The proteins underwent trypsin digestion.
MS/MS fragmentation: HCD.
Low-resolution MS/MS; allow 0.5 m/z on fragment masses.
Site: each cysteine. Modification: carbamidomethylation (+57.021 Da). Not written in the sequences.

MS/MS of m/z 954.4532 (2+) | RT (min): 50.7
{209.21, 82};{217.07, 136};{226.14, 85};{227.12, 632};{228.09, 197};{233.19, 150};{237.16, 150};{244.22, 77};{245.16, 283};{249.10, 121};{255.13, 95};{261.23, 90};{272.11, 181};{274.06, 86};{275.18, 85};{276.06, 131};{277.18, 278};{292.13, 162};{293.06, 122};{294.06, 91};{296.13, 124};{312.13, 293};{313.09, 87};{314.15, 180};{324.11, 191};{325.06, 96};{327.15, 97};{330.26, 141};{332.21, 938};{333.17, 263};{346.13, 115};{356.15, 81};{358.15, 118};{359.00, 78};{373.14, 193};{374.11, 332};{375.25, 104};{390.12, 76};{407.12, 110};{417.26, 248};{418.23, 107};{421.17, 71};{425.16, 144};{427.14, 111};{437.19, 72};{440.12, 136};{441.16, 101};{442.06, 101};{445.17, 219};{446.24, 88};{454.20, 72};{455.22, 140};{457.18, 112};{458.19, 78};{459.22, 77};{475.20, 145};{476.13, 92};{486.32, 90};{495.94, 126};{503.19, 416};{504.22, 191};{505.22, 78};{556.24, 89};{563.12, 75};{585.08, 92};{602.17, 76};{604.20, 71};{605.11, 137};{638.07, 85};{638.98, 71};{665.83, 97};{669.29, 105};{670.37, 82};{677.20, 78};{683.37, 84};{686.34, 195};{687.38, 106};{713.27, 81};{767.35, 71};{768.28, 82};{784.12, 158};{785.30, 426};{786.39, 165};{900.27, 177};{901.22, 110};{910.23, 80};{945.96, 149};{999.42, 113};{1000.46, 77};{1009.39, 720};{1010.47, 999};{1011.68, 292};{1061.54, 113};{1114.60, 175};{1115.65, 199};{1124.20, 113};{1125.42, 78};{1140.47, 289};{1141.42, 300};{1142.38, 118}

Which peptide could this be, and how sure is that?
- SPFICYMPNELMIHR (very high, 99%)

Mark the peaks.
- y2, 312.13
- b3-18, 314.15
- b3, 332.21
- a4, 417.26
- y3, 425.16
- b4-18, 427.14
- b4, 445.17
- b4 iso1, 446.24
- y4, 556.24
- b5, 605.11
- y5, 669.29
- b6, 768.28
- y8, 1009.39
- y9, 1140.47